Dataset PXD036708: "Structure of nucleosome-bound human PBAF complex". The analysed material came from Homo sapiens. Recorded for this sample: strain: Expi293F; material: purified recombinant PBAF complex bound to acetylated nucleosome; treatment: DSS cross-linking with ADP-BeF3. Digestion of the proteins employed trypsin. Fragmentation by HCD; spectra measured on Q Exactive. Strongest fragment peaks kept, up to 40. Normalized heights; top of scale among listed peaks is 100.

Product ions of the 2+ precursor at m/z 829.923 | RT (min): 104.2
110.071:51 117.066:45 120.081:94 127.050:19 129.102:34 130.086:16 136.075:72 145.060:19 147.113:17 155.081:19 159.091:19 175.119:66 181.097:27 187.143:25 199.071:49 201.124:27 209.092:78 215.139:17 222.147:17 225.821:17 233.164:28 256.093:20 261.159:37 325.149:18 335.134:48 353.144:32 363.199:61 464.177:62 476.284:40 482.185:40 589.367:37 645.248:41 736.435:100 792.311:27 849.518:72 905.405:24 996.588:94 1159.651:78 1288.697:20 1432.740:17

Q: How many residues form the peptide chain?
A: The peptide is 14 residues long.

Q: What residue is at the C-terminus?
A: R, that is, arginine.

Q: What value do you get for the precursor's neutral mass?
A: The m/z less the proton mass (1.00728), all multiplied by 2, is 1657.831 Da.

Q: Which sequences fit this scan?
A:
* EPGSEYFIFLLSTR (confident)

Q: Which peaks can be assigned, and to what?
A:
117.066: internal GS-CO
120.081: F immonium
127.050: internal GS-H2O
136.075: Y immonium
145.060: internal GS
155.081: internal PG
175.119: y_1
201.124: internal LS
209.092: b_2-H2O
233.164: internal FI-CO
261.159: internal FI
353.144: b_4-H2O
363.199: y_3
476.284: y_4
482.185: b_5-H2O
589.367: y_5
645.248: b_6-H2O
736.435: y_6
849.518: y_7
905.405: b_8-H2O
996.588: y_8
1159.651: y_9
1288.697: y_10
1432.740: y_12

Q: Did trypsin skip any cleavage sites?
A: Missed sites: 0.

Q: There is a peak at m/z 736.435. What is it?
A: The ion at m/z 736.435 is y_6, corresponding to the last 6 residues (FLLSTR), charge 1+.